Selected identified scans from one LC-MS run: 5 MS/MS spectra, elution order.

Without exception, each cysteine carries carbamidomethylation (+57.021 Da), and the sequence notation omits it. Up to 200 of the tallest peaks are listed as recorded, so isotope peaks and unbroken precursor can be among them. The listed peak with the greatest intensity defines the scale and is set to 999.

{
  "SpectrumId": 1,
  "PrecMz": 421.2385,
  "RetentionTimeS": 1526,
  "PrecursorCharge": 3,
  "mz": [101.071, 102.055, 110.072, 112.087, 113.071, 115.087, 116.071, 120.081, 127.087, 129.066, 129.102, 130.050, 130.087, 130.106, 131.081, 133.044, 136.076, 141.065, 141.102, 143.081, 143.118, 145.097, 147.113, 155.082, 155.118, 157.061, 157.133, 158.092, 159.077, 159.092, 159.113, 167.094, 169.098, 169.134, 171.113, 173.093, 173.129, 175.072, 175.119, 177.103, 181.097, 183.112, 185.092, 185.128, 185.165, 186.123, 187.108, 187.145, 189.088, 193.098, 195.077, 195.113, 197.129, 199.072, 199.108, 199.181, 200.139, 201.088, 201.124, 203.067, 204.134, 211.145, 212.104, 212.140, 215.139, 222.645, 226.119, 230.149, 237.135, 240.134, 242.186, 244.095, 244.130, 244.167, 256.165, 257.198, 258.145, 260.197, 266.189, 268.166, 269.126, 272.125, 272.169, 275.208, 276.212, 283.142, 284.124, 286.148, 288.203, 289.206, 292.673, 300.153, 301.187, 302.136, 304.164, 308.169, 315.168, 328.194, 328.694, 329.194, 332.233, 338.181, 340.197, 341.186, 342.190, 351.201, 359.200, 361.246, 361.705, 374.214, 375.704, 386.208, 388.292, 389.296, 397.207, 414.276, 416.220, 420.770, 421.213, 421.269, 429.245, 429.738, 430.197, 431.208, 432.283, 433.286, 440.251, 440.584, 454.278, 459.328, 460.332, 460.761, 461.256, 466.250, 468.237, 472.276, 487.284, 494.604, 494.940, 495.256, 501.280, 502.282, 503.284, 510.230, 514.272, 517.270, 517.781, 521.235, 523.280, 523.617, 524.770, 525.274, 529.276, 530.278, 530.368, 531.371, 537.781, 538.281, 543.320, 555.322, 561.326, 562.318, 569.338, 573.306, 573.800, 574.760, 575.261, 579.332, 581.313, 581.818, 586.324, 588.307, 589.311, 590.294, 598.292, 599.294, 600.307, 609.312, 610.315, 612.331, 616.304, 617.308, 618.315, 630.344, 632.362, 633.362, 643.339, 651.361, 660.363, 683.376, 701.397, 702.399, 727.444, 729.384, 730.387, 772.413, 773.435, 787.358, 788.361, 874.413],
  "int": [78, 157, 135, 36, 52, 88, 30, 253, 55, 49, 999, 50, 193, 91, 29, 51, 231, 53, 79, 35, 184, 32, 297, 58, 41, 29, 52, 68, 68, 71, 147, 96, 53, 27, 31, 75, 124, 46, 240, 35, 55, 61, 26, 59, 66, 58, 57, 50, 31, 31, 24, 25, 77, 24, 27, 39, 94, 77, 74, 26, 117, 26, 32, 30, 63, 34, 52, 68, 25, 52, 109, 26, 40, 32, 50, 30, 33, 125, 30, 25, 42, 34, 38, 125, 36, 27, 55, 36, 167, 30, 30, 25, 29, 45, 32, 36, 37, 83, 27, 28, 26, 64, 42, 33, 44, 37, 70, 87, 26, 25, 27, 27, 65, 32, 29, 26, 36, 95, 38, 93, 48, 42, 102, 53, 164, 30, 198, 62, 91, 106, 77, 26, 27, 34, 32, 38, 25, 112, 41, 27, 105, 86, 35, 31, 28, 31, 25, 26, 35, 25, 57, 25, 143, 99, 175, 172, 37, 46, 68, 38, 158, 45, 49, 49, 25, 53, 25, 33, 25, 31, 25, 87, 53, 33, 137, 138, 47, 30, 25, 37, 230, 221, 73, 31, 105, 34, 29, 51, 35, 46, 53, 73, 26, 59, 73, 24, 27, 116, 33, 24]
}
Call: TKEIGTAEATLK
Confidence: 99%
Other contenders: none
Modified residues: none | Calculated monoisotopic mass: 1260.6925 Da | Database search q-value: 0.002
Peak labels:
147.113  y1
260.197  y2
361.246  y3
432.283  y4
561.326  y5
632.362  y6
230.149  b2
472.276  b4
630.344  b6
129.102  y1-H2O
130.087  y1-NH3
242.186  y2-H2O
414.276  y4-H2O
543.320  y5-H2O
308.169  y6-NH3^2
772.413  y8-H2O
212.140  b2-H2O
341.186  b3-H2O
612.331  b6-H2O
683.376  b7-H2O
342.190  b7-H2O^2
102.055  imm. E
130.106  y1-H2O iso1
433.286  y4 iso1
633.362  y6 iso1
Likely also present: ERSGVSLAALKK, 3+, precursor 420.25. Ions: y2 275.208, b2 286.148, y3 388.292, y4 459.328, b5 529.276, y5 530.368, b6 616.304

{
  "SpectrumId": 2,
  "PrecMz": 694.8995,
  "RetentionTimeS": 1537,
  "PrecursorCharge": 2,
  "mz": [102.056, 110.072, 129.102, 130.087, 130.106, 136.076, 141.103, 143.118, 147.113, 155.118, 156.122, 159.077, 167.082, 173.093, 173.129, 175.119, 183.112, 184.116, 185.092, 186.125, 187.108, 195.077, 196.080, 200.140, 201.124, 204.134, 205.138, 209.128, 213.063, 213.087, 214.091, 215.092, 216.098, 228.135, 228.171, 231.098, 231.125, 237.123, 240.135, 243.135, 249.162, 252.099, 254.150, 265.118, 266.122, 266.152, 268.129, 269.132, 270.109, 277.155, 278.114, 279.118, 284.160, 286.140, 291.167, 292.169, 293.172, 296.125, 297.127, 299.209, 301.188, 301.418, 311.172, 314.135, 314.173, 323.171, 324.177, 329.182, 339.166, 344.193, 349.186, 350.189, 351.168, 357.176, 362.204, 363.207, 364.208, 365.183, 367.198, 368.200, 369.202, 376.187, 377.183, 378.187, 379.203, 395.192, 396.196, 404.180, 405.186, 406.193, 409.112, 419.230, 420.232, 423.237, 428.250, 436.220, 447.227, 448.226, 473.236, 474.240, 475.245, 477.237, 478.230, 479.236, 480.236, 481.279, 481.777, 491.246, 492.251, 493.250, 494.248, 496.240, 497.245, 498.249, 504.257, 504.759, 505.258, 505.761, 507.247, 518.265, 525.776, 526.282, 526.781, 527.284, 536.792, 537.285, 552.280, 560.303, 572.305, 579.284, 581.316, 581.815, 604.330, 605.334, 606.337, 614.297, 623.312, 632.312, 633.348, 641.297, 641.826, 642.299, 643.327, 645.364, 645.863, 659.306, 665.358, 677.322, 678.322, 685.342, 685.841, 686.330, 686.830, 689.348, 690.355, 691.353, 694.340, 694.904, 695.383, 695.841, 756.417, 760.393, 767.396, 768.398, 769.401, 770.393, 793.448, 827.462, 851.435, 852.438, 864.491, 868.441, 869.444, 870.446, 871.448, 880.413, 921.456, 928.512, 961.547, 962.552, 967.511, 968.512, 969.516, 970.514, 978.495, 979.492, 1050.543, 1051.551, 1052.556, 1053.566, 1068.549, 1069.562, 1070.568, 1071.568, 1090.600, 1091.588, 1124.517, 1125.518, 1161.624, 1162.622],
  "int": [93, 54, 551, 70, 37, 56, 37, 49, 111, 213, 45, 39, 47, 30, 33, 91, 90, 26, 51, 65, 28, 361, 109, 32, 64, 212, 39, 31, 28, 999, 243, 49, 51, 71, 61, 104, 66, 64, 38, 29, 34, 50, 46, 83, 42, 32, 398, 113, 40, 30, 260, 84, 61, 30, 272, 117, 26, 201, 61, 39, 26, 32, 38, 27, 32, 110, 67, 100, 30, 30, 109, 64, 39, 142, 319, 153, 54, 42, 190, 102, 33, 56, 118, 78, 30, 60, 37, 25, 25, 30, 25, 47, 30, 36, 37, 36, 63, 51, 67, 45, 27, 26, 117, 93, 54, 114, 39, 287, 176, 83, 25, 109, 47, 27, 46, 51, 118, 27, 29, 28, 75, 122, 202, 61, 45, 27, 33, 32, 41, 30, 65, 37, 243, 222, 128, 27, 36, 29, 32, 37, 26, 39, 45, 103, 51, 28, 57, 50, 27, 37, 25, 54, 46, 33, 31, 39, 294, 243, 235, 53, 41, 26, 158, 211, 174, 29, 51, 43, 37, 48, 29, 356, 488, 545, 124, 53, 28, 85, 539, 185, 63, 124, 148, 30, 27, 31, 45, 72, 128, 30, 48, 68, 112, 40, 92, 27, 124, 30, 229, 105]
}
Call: VKAEPAKIETFR
Confidence: 90%
Other contenders: none
Modified residues: none | Calculated monoisotopic mass: 1387.7823 Da | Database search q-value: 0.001
Peak labels:
175.119  y1
423.237  y3
552.280  y4
665.358  y5
793.448  y6
864.491  y7
961.547  y8
481.279  y8^2
1090.600  y9
1161.624  y10
581.316  y10^2
645.364  y11^2
228.171  b2
299.209  b3
428.250  b4
536.792  y9-H2O^2
537.285  y9-NH3^2
572.305  y10-H2O^2
102.056  imm. E
481.777  y8^2 iso1
581.815  y10^2 iso1
645.863  y11^2 iso1
962.552  y8 iso1
1162.622  y10 iso1

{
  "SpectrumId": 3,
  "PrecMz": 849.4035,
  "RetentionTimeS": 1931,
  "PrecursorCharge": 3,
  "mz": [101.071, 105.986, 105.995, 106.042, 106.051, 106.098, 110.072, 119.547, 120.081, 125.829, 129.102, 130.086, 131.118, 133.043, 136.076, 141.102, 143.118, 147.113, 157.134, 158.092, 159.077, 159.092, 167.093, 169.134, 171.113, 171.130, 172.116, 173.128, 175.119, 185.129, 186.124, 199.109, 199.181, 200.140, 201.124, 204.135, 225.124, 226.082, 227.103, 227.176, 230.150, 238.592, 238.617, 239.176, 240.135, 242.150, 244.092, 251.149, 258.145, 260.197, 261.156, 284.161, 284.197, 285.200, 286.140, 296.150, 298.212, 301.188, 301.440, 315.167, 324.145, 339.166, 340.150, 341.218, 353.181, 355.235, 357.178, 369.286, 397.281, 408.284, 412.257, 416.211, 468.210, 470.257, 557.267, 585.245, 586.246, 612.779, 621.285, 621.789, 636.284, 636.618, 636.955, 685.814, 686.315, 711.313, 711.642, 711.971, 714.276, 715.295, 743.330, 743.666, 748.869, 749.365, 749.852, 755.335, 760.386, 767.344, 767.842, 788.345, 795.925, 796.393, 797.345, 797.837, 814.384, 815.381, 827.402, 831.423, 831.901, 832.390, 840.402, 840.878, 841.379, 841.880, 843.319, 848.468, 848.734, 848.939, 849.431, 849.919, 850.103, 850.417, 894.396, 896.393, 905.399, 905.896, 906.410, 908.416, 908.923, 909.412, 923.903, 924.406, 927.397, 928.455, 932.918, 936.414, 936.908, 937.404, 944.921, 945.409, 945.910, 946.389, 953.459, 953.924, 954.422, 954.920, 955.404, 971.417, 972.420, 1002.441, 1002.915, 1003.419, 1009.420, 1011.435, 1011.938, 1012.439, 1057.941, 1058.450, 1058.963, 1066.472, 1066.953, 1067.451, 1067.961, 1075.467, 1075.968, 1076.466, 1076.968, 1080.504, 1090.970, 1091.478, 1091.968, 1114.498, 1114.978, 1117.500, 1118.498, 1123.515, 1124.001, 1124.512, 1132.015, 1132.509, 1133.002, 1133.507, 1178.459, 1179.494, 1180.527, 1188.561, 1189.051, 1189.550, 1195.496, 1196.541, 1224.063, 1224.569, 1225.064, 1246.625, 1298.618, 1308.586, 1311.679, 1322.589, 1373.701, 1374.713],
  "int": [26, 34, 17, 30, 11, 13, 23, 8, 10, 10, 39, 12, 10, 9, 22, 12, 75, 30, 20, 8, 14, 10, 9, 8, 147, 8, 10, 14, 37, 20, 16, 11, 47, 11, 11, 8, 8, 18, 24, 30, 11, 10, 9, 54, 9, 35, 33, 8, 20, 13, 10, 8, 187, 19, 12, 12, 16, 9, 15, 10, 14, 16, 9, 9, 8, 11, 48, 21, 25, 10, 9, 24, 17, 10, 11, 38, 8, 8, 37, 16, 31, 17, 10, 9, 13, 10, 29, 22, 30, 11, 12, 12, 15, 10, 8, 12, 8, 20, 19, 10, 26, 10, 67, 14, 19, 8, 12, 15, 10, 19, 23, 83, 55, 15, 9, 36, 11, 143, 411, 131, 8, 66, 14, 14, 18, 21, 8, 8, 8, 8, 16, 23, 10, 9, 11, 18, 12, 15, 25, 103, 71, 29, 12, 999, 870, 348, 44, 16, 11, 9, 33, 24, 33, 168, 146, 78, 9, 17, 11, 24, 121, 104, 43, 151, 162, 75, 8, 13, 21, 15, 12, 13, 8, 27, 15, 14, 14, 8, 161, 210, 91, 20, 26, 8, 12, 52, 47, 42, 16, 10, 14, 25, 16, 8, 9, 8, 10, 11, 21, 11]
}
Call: VAILQDPEFYENRKEEYCSR
Confidence: 99%
Other contenders: none
Modified residues: only the fixed ones | Calculated monoisotopic mass: 2545.1907 Da | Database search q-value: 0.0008
Peak labels:
175.119  y1
585.245  y4
843.319  y6
971.417  y7
621.285  y9^2
685.814  y10^2
767.344  y11^2
840.878  y12^2
905.399  y13^2
953.924  y14^2
1011.435  y15^2
1075.467  y16^2
1132.015  y17^2
1188.561  y18^2
1224.063  y19^2
171.113  b2
284.197  b3
397.281  b4
158.092  y1-NH3
612.779  y9-NH3^2
896.393  y13-H2O^2
944.921  y14-H2O^2
945.409  y14-NH3^2
1002.441  y15-H2O^2
1002.915  y15-NH3^2
1066.472  y16-H2O^2
1066.953  y16-NH3^2
143.118  a2
369.286  a4
157.134  internal-AI-CO
185.129  internal-AI
199.109  internal-PE-CO
199.181  internal-IL-CO
227.103  internal-PE
227.176  internal-IL
230.150  internal-KE-CO
240.135  internal-KE-H2O
242.150  internal-LQ
244.092  internal-QD
258.145  internal-KE
298.212  internal-AIL
355.235  internal-ILQ
357.178  internal-LQD
101.071  imm. Q
120.081  imm. F
133.043  imm. C(cam)
136.076  imm. Y
172.116  b2 iso1
285.200  b3 iso1
586.246  y4 iso1
621.789  y9^2 iso1
686.315  y10^2 iso1
767.842  y11^2 iso1
841.379  y12^2 iso1
841.880  y12^2 iso2
905.896  y13^2 iso1
945.910  y14-NH3^2 iso1
954.422  y14^2 iso1
954.920  y14^2 iso2
972.420  y7 iso1
1003.419  y15-NH3^2 iso1
1011.938  y15^2 iso1
1012.439  y15^2 iso2
1067.451  y16-NH3^2 iso1
1067.961  y16-NH3^2 iso2
1075.968  y16^2 iso1
1076.466  y16^2 iso2
1076.968  y16^2 iso3
1132.509  y17^2 iso1
1133.002  y17^2 iso2
1133.507  y17^2 iso3
1224.569  y19^2 iso1
1225.064  y19^2 iso2

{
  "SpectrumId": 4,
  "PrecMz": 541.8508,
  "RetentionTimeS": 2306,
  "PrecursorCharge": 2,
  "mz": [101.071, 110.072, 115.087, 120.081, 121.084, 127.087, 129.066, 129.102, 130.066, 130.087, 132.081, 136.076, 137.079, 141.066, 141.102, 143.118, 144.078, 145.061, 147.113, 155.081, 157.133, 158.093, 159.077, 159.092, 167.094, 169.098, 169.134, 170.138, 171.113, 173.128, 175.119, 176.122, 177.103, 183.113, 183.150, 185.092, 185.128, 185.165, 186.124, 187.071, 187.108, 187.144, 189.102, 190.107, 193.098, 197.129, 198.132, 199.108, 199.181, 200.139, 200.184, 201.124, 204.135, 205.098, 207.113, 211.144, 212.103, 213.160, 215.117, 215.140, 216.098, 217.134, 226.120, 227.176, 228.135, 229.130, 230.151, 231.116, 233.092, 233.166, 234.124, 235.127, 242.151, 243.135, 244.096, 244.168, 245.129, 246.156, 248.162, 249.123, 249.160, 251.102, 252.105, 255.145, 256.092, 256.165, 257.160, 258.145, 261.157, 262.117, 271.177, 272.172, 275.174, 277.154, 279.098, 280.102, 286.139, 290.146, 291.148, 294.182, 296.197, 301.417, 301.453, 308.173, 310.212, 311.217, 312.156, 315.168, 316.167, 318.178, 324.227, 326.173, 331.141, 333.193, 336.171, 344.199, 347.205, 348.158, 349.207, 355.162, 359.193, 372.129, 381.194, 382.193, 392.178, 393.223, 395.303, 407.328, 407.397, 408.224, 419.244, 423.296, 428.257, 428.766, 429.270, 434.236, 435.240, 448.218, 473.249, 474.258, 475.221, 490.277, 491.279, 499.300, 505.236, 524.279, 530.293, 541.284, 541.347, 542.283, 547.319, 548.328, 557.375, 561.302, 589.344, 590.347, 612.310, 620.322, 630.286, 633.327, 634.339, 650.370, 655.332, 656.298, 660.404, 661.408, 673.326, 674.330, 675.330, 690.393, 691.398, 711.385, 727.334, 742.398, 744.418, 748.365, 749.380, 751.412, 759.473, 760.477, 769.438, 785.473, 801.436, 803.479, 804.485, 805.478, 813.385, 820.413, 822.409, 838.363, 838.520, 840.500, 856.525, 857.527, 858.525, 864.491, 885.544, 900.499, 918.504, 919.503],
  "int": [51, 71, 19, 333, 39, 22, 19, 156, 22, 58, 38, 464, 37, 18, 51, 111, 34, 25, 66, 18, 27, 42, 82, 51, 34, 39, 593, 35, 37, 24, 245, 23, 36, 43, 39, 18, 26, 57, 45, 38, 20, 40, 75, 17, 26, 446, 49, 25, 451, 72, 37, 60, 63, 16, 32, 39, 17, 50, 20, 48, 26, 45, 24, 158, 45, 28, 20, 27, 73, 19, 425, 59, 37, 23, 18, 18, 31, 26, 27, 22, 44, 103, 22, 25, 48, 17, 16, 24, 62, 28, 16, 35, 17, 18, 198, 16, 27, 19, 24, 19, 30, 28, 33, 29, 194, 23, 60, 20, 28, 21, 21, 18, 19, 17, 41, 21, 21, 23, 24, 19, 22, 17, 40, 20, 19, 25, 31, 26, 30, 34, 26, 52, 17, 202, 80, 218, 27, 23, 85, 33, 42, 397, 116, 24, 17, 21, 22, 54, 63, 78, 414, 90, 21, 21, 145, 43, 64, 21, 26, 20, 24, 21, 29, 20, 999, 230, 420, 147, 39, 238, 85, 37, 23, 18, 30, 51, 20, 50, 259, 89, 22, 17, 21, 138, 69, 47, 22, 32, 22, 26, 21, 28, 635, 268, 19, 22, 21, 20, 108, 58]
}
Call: LLPVLLSTAR
Confidence: 99%
Other contenders: none
Modified residues: none | Calculated monoisotopic mass: 1081.6859 Da | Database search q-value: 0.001
Peak labels:
175.119  y1
246.156  y2
347.205  y3
434.236  y4
547.319  y5
660.404  y6
759.473  y7
856.525  y8
428.766  y8^2
227.176  b2
324.227  b3
423.296  b4
158.093  y1-NH3
229.130  y2-NH3
530.293  y5-NH3
838.520  y8-H2O
199.181  a2
395.303  a4
310.212  internal-LPV
176.122  y1 iso1
200.184  a2 iso1
311.217  internal-LPV iso1
429.270  y8^2 iso1
435.240  y4 iso1
548.328  y5 iso1
661.408  y6 iso1
760.477  y7 iso1
857.527  y8 iso1
858.525  y8 iso2

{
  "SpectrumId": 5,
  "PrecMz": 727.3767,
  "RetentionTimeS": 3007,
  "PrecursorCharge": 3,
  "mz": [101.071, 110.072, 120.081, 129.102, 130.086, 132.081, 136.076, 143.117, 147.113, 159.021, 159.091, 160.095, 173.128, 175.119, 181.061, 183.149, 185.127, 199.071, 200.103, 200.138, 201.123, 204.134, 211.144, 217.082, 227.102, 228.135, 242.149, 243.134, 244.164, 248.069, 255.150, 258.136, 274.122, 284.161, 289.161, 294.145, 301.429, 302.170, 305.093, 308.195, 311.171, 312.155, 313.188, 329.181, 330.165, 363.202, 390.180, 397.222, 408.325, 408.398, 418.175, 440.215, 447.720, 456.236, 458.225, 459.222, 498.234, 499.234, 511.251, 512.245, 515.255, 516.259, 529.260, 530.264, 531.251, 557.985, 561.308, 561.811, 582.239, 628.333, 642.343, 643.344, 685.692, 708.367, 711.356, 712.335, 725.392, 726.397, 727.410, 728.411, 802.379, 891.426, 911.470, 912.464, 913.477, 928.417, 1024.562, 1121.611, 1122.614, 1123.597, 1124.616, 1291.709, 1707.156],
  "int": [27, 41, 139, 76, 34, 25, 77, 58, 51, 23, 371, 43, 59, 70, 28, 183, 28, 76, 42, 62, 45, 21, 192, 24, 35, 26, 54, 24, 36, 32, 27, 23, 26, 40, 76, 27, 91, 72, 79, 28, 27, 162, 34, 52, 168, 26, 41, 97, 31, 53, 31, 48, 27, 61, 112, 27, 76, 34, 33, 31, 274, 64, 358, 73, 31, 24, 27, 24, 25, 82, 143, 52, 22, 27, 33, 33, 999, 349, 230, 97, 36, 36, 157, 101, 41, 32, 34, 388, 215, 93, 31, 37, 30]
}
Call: [Acetyl]-SSLQALCSGLPLWPLPENR
Confidence: 99%
Other contenders: none
Modified residues: acetylation on the N-terminus | Calculated monoisotopic mass: 2179.1096 Da | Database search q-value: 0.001
Peak labels:
175.119  y1
289.161  y2
515.255  y4
258.136  y4^2
628.333  y5
725.392  y6
363.202  y6^2
911.470  y7
456.236  y7^2
1024.562  y8
1121.611  y9
561.308  y9^2
1291.709  y11
217.082  b2
330.165  b3
458.225  b4
529.260  b5
642.343  b6
802.379  b7
498.234  y4-NH3
708.367  y6-NH3
447.720  y7-NH3^2
199.071  b2-H2O
312.155  b3-H2O
440.215  b4-H2O
511.251  b5-H2O
928.417  b9-H2O
302.170  a3
173.128  internal-SL-CO
183.149  internal-LP-CO
185.127  internal-AL
200.103  internal-QA
201.123  internal-SL
211.144  internal-LP
227.102  internal-PE
242.149  internal-LQ
248.069  internal-CS
274.122  internal-LC
305.093  internal-CSG
308.195  internal-PLP
311.171  internal-SLQ-H2O
313.188  internal-LQA
329.181  internal-SLQ
397.222  internal-PLW
418.175  internal-LCSG
101.071  imm. Q
159.091  imm. W
160.095  imm. W iso1
499.234  y4-NH3 iso1
516.259  y4 iso1
530.264  b5 iso1
561.811  y9^2 iso1
643.344  b6 iso1
726.397  y6 iso1
1122.614  y9 iso1

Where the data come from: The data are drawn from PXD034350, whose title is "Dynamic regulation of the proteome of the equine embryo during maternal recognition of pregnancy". The sample comes from Equus caballus. Conditions of this sample: material: embryo (conceptus). For digestion, trypsin was used. MS/MS on Q Exactive HF, fragmentation by HCD.